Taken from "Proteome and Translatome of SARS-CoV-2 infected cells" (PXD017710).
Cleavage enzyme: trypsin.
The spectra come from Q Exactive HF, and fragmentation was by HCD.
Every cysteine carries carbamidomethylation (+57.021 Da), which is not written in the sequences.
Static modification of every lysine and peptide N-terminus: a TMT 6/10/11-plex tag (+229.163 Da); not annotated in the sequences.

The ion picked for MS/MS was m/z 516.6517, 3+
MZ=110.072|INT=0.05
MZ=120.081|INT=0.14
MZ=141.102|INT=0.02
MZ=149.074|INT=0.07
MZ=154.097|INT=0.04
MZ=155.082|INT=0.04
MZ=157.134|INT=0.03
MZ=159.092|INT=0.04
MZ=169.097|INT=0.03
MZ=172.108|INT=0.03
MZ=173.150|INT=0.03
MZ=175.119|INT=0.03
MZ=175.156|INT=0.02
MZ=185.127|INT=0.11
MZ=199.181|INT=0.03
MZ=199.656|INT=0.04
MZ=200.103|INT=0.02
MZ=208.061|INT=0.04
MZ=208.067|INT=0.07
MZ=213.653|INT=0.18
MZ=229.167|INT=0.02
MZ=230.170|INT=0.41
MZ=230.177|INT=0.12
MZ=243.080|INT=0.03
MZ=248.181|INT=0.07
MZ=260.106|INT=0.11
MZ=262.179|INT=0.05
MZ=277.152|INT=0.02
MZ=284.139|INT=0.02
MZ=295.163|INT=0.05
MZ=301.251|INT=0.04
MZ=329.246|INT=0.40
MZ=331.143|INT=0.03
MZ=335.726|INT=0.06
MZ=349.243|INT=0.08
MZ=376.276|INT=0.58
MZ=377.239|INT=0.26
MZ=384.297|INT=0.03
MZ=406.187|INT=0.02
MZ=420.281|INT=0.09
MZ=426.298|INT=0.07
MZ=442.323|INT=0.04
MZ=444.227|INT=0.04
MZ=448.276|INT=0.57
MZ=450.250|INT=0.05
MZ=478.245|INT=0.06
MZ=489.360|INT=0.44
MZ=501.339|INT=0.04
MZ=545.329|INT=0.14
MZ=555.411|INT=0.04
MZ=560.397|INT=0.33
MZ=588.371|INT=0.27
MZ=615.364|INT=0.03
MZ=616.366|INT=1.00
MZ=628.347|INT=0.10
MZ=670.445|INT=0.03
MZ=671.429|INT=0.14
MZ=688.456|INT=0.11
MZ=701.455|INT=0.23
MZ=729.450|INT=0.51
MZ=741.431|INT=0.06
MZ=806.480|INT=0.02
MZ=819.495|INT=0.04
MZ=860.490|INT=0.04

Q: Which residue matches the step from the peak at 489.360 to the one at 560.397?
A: Here the gap is 71.037, a match for alanine (A) with its residue mass of 71.037.

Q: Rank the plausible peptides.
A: FAPAIMQALK, 0.99

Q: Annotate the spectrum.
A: {"376.28": "y1", "489.36": "y2", "560.40": "y3", "688.46": "y4", "819.50": "y5", "377.24": "b1", "448.28": "b2", "545.33": "b3", "616.37": "b4", "729.45": "b5", "860.49": "b6", "670.45": "y4-H2O", "671.43": "y4-NH3", "349.24": "a1", "420.28": "a2", "588.37": "a4", "701.46": "a5", "141.10": "AP-CO internal", "157.13": "AI-CO internal", "169.10": "AP internal", "172.11": "QA-CO internal", "185.13": "AI internal", "200.10": "QA internal", "260.11": "MQ internal", "331.14": "MQA internal", "444.23": "AIMQ internal", "120.08": "immonium F", "230.17": "intact tag"}

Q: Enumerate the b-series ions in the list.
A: b1, b2, b3, b4, b5 and b6.

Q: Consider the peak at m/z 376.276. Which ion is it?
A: m/z 376.276 is labelled y1, which refers to the last residue (K), charge 1+.